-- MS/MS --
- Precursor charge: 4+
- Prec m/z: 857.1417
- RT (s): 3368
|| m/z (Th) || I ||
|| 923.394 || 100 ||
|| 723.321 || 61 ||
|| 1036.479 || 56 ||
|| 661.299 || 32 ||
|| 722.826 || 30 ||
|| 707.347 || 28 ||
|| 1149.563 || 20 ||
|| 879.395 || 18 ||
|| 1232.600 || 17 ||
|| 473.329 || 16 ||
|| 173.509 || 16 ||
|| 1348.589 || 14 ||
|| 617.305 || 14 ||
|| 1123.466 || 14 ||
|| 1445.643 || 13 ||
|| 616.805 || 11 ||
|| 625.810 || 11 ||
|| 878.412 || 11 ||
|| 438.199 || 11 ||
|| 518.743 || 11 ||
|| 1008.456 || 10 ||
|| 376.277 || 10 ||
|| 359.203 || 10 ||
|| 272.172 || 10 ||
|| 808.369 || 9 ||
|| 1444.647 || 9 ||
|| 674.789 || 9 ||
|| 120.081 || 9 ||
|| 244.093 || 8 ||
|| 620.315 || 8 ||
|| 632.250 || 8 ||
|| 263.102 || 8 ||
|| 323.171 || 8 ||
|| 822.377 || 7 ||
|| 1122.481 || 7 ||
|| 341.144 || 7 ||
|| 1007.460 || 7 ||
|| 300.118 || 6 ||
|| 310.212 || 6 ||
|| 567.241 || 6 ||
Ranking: {"[+229.1629]-DNSDFDLLTVSETANEPPQDEGN[+0.9840]SFNSPR": "95%"}
Molecular formula: C141[13C]4H218N37[15N]O58
Theoretical neutral mass: 3424.5382 Da
Precursor mass error: -0.1 ppm
Matched intensity: 70%
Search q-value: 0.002
Peak annotations: b6 = 923.394; y13++ = 723.321; b7 = 1036.479; b4 = 661.299; y6 = 707.347; b8 = 1149.563; y8 = 879.395; b9-H2O = 1232.600; y12 = 1348.589; y10 = 1123.466; internal-NEPP = 438.199; y3 = 359.203; y2 = 272.172; b5 = 808.369; y12++ = 674.789; imm F = 120.081; internal-NE = 244.093; y5 = 620.315; internal-DF = 263.102; internal-PPQ = 323.171; y7 = 822.377; internal-NEP = 341.144; internal-PPQDE = 567.241

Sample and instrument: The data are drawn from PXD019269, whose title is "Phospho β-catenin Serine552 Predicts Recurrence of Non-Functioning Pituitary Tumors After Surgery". The sample analysed here came from Homo sapiens. Phosphoproteomic comparison of non-functioning pituitary neuroendocrine tumours grouped as non-invasive/non-recurrent, invasive and recurrent, aiming to find phosphorylation markers of recurrence after surgery. Tumour lysates were pooled per subgroup, TMT 4-plex labelled, combined, fractionated into 12 fractions and each fraction run in duplicate. Sample conditions: material: pituitary tumour tissue; clinical group: non-functioning pituitary tumour; extract: TiO2 phosphopeptide enrichment; tmt channels: non-invasive/non-recurrent (126), invasive (127, 129), recurrent (130); fraction: bRPLC fraction 6. Digestion protease: trypsin. Recorded with HCD fragmentation (instrument: LTQ Orbitrap).